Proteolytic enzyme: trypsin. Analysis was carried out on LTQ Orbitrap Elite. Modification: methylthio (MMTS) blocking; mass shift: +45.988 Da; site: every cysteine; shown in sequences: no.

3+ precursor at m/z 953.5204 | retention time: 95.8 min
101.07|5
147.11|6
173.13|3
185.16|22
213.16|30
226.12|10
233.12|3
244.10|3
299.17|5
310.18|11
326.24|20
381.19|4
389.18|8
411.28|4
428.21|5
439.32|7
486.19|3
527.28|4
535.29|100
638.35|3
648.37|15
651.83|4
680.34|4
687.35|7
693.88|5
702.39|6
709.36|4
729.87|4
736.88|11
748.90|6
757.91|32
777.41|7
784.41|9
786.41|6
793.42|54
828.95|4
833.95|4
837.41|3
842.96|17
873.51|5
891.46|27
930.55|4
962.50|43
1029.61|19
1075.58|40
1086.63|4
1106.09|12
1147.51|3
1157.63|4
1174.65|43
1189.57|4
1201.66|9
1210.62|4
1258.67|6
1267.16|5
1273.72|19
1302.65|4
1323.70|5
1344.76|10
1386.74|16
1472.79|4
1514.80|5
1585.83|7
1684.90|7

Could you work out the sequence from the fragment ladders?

With m/z 953.5204 and charge 3+, the precursor has a neutral mass of 2857.539 Da.

With water plus a proton (19.018) as the starting point, the y ladder from the C-terminus reads:
y1 147.11: +128.09 = K
y2 310.18: +163.07 = Y
y4 535.29: +225.11 = a gap that fits P + Q (order open)
y5 648.37: +113.08 = L/I
y6 777.41: +129.04 = E
y7 891.46: +114.05 = N
y8 962.50: +71.04 = A
y9 1075.58: +113.08 = L/I
y10 1174.65: +99.07 = V
y11 1273.72: +99.07 = V
y12 1344.76: +71.04 = A
From the last y ion to the whole peptide (MH+): 1513.79 = a stretch that the mass alone does not identify

From a start of one proton (1.007), the b ions read from the N-terminal end:
b2 213.16: +212.15 = a gap that fits L/I + V (order open)
b3 326.24: +113.08 = L/I
b 873.51: +547.27 = a stretch that the mass alone does not identify
b 930.55: +57.04 = G
b 1029.61: +99.06 = V
b 1086.63: +57.02 = G
b 1201.66: +115.03 = D
b 1258.67: +57.01 = G
b 1386.74: +128.07 = Q
b 1514.80: +128.06 = Q
b 1585.83: +71.03 = A
b 1684.90: +99.07 = V

These steps get as far as [gap 212.15]L[gap 547.27]GVGDGQQAVVLANEL[gap 225.11]YK, leaving the gaps open. Leu and Ile weigh the same, so both are written L.

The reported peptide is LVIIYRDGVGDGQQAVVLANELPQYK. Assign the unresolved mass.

212.15 Da is LV, whose residues add up to 212.152.
547.27 Da is IYRD, whose residues add up to 547.275.
225.11 Da is PQ, whose residues add up to 225.111.
The peptide's calculated mass is 2857.534 Da.

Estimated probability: 0.99
Assignments: y1 at 147.11 | y2 at 310.18 | y4 at 535.29 | y5 at 648.37 | y6 at 777.41 | y7 at 891.46 | y8 at 962.50 | y9 at 1075.58 | y10 at 1174.65 | y11 at 1273.72 | y12 at 1344.76 | y22++ at 1210.62 | y23++ at 1267.16 | y24++ at 1323.70 | b2 at 213.16 | b3 at 326.24 | b7 at 873.51 | b8 at 930.55 | b9 at 1029.61 | b10 at 1086.63 | b11 at 1201.66 | b12 at 1258.67 | b13 at 1386.74 | b13++ at 693.88 | b14 at 1514.80 | b14++ at 757.91 | b15 at 1585.83 | b15++ at 793.42 | b16 at 1684.90 | b16++ at 842.96 | b21++ at 1106.09 | y10-NH3 at 1157.63 | b14-H2O++ at 748.90 | b15-H2O++ at 784.41 | b16-H2O++ at 833.95 | a2 at 185.16 | int(PQ) at 226.12 | int(QAV) at 299.17 | int(PQY) at 389.18 | int(LANE) at 428.21 | imm Q at 101.07